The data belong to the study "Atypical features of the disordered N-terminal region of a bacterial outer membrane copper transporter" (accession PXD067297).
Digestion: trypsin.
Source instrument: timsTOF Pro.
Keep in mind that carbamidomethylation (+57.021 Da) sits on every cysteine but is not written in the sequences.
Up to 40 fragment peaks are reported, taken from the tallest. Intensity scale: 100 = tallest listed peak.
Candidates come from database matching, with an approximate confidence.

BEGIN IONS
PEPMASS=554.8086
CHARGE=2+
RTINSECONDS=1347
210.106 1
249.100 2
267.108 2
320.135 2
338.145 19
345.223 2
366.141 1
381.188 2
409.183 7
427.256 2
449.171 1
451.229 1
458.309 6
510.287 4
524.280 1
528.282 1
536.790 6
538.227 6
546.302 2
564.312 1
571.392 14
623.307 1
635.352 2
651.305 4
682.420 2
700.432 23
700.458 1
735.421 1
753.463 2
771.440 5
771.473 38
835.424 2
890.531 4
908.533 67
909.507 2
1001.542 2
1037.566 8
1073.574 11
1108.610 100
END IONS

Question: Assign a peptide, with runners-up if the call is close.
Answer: AEHAELIAVR
Probability correct: 0.99

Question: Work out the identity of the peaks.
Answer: y3 at 345.223, y4 at 458.309, y5 at 571.392, y6 at 700.432, y7 at 771.473, y8 at 908.533, y9 at 1037.566, b3 at 338.145, b4 at 409.183, b5 at 538.227, b6 at 651.305, b8 at 835.424, y6-18 at 682.420, y7-18 at 753.463, y8-18 at 890.531, y9-18(2+) at 510.287, b3-18 at 320.135, a4 at 381.188, precursor-17(2+) at 546.302, precursor at 1108.610, internal EH at 267.108, internal AELI at 427.256, internal HAEL at 451.229